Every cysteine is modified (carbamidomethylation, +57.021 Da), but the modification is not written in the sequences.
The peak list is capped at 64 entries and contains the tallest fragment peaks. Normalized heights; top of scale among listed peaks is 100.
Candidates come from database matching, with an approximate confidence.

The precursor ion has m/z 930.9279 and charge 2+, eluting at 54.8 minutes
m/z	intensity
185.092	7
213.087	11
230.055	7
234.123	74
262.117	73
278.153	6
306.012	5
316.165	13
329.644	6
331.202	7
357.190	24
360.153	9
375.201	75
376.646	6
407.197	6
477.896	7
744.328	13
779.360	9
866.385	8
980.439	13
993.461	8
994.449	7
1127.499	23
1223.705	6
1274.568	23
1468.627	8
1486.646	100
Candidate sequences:
  NFLPDFFNSGSVEEMK, 0.99
Mods: none
Formula: C84H121N19O27S
Monoisotopic mass: 1859.8400 Da
Error: +0.7 ppm
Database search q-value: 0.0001
Protein match: MA3 domain-containing protein (TGGT1_286750, A0A125YUI3)
Species: Toxoplasma gondii
Measured neutral mass: 1859.841 Da
Peak annotations:
185.092	int(PD-CO)
213.087	int(PD)
234.123	a2
262.117	b2
278.153	y2
357.190	b3-H2O
360.153	int(PDF)
375.201	b3
407.197	y3
779.360	y7
866.385	y8
980.439	y9
1127.499	y10
1274.568	y11
1468.627	y13-H2O
1486.646	y13

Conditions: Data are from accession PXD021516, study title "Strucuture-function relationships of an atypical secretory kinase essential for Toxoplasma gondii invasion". The sample originates from Toxoplasma gondii GT1. Toxoplasma gondii tachyzoites with the rhoptry kinase RON13 knocked down were compared with parental parasites. RON4 was immunoprecipitated and analysed by mass spectrometry to study the RON complex. The study aims to show how RON13 affects phosphorylation and invasion. RON4 immunoprecipitate run into SDS-PAGE gel, in-gel trypsin digestion, nanoLC (Easy nLC 1000, C18) on Q Exactive Plus Orbitrap. Digestion of the proteins employed trypsin. The experiment used Q Exactive Plus as its mass spectrometer.